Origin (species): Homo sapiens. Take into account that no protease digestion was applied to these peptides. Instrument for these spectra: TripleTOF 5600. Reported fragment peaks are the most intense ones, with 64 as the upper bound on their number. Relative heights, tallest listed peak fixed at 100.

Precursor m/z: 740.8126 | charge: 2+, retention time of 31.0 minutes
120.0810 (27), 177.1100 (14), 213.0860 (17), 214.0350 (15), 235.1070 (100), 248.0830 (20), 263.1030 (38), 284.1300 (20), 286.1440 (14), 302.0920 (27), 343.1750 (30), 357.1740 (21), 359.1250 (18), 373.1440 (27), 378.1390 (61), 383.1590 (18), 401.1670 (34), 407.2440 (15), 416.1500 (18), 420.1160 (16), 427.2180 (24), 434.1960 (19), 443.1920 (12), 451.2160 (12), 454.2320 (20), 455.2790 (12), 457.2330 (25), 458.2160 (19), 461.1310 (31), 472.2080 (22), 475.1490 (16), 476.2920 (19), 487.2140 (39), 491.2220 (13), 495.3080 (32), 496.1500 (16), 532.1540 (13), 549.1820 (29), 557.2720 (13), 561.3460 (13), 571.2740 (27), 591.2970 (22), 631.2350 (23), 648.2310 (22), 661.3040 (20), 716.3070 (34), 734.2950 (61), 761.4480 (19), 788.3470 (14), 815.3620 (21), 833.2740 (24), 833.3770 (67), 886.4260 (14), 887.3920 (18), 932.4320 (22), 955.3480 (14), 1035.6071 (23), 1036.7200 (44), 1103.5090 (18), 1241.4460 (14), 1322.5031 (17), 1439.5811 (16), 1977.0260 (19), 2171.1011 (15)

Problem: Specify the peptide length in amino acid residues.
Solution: It has 14 residues.

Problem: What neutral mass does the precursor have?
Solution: 1479.611 Da, i.e. (m/z − 1.00728) × 2.

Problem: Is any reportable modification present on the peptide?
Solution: The answer is no.

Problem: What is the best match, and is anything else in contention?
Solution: DFDLGDAVVDGEND (99%)

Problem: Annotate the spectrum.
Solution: 248.0830: y2 +ND, 549.1820: y5 +DGE, 648.2310: y6 +V, 1103.5090: y11, 263.1030: b2 +DF, 378.1390: b3 +D, 491.2220: b4 +L, 734.2950: b7 +GDA, 833.3770: b8 +V, 932.4320: b9 +V, 359.1250: y3-H2O, 416.1500: y4-H2O, 532.1540: y5-NH3, 631.2350: y6-NH3, 716.3070: b7-H2O, 815.3620: b8-H2O, 235.1070: a2, 286.1440: internal DLG, 357.1740: internal LGDA, 401.1670: internal DLGD, 120.0810: Imm-F